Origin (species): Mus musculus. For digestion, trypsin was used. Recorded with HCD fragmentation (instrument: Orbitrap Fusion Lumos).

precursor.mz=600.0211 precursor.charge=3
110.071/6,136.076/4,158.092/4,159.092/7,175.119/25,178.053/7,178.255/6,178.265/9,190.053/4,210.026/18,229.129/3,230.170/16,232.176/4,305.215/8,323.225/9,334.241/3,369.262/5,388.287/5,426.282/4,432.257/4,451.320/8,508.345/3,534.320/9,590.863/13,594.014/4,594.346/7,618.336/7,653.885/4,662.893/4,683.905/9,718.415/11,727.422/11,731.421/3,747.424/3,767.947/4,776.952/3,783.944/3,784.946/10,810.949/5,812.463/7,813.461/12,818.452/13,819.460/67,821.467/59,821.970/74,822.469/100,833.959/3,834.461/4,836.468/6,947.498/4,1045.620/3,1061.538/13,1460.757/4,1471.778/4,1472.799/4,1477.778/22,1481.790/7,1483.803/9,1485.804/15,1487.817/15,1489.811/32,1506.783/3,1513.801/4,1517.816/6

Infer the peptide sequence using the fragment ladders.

With a charge of 3+, the precursor at m/z 600.0211 amounts to 1797.041 Da as a neutral molecule.

Start at 19.018 (water plus a proton) and follow the y series from the C-terminus:
y1 175.119: +156.101 = R
y 432.257: +257.138 = perhaps R + T (order unknown)
y 618.336: +186.079 = W
y 731.421: +113.085 = L/I
y 818.452: +87.031 = S
y 947.498: +129.046 = E
y 1061.538: +114.040 = N
From the end of the y ladder to the whole peptide (MH+): 736.51 = K(+304.21) with the terminal +304.21

Sequence with mass gaps: [+304.2071]-K[+304.2071]NESLW<gap 257.138>R. Read L as L or I.

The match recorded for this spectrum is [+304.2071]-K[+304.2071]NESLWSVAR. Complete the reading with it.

SVA weighs 257.138, for the gap of 257.138.
Calculated mass 1797.039 Da; observed 1797.041 Da.

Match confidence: 99%
Annotation: 175.119 = y1 | 432.257 = y4 | 618.336 = y5 | 731.421 = y6 | 818.452 = y7 | 947.498 = y8 | 1061.538 = y9 | 369.262 = b1++ | 426.282 = b2++ | 534.320 = b4++ | 590.863 = b5++ | 683.905 = b6++ | 727.422 = b7++ | 776.952 = b8++ | 158.092 = y1-NH3 | 229.129 = y2-NH3 | 718.415 = b7-H2O++ | 767.947 = b8-H2O++ | 594.014 = p-H2O+++ | 594.346 = p-NH3+++ | 159.092 = imm. W | 305.215 = intact tag